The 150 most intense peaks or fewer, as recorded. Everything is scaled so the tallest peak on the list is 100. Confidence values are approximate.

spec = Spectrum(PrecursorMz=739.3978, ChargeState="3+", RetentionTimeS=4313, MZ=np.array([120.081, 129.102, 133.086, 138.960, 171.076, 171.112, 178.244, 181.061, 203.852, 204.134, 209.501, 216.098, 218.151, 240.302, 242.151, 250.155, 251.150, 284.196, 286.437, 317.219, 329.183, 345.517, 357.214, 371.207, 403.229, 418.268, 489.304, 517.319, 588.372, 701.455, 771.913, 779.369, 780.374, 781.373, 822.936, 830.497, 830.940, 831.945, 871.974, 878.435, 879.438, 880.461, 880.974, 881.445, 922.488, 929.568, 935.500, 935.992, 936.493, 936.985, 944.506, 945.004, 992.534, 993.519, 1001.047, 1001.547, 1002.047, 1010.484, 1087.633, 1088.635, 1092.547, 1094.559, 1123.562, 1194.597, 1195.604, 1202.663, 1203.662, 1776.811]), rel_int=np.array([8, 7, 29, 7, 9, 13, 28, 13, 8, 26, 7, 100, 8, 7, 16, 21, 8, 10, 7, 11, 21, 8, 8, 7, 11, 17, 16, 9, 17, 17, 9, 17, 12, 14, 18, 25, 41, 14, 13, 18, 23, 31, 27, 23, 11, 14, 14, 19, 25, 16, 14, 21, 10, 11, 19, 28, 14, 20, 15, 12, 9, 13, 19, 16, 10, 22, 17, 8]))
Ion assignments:
m/z 204.134: y2
m/z 317.219: y3
m/z 418.268: y4
m/z 489.304: y5
m/z 588.372: y6
m/z 701.455: y7
m/z 830.497: y8
m/z 929.568: y9
m/z 1087.633: y11
m/z 1202.663: y12
m/z 830.940: y16 2+
m/z 944.506: y18 2+
m/z 1001.047: y19 2+
m/z 216.098: b2
m/z 329.183: b3
m/z 129.102: y1-H2O
m/z 935.500: y18-H2O 2+
m/z 935.992: y18-NH3 2+
m/z 992.534: y19-NH3 2+
m/z 171.112: int. VA
m/z 242.151: int. QI
m/z 284.196: int. LVA
m/z 936.493: y18-NH3 2+ M+1
m/z 945.004: y18 2+ M+1
m/z 1001.547: y19 2+ M+1
m/z 1002.047: y19 2+ M+2
m/z 1088.635: y11 M+1
m/z 1203.662: y12 M+1
Peptide matches:
#1 SQIQVTDNKDGTVELVATLGK (prob. 0.99)
Modified residues: none
Formula: C94H162N26O35
Calculated monoisotopic mass: 2215.1696 Da
Precursor error: +0.9 ppm
Matched intensity: 51%
Backbone bonds with an ion: 13 of 20
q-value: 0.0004

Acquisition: Digestion was done with trypsin.